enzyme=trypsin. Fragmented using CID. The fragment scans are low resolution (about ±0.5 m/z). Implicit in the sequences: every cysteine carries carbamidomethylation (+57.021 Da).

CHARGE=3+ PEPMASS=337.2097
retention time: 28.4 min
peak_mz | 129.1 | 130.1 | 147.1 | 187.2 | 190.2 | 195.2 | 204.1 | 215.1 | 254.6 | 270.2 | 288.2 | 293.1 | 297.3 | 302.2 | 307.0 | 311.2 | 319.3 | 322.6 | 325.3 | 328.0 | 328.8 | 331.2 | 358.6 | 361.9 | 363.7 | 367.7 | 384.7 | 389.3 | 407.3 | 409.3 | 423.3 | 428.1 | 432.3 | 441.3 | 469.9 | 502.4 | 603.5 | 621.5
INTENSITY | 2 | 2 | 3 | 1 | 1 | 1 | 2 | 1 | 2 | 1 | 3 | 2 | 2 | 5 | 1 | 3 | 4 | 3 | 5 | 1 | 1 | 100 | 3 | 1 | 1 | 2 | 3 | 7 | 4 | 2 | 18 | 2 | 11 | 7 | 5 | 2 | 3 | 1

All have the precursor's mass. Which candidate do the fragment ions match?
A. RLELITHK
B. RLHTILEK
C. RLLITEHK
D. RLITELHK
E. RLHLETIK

Final answer: B, RLHTILEK. b and y ions with a match: 4 for A, 14 for B, 4 for C, 5 for D and 8 for E.

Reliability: 0.99
Peak labels:
| m/z | ion |
|---|---|
| 147.1 | y1 +K |
| 502.4 | y4 +ILE |
| 407.3 | b3 +RLH |
| 204.1 | b3(2+) |
| 621.5 | b5 +TI |
| 311.2 | b5(2+) |
| 432.3 | b7(2+) +LE |
| 423.3 | b7-H2O(2+) |
| 331.2 | precursor-H2O(3+) |